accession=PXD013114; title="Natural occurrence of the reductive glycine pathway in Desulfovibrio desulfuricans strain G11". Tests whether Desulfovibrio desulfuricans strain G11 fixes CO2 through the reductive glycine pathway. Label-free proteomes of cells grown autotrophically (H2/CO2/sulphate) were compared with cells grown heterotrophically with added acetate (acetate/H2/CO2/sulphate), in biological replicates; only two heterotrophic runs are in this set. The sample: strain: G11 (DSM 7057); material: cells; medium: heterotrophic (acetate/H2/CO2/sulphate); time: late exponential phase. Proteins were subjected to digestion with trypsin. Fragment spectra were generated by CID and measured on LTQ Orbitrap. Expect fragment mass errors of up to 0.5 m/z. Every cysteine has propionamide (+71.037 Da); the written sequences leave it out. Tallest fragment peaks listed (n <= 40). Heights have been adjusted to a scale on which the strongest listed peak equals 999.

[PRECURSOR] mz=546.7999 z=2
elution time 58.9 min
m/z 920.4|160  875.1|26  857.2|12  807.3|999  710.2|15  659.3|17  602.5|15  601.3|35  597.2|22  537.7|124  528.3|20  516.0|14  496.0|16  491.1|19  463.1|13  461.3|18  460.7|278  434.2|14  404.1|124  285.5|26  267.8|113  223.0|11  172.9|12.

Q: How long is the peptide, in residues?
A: 10 residues long.

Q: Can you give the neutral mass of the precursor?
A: Neutral mass = 2 × (m/z − 1.00728) = 1091.585 Da.

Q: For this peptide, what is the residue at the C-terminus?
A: It is lysine (K).

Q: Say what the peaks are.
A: 267.8 = b3-H2O | 404.1 = y7²⁺ | 460.7 = y8²⁺ | 537.7 = prec-H2O²⁺ | 597.2 = y5 | 659.3 = b6 | 807.3 = y7 | 920.4 = y8

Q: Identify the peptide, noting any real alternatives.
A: {"ATLPLYTDAK": "99%"}

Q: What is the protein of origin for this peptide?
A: Branched-chain amino acid ABC transporter substrate-binding protein (Defa_08580, A0ABQ0E7C3), residues 108 to 117.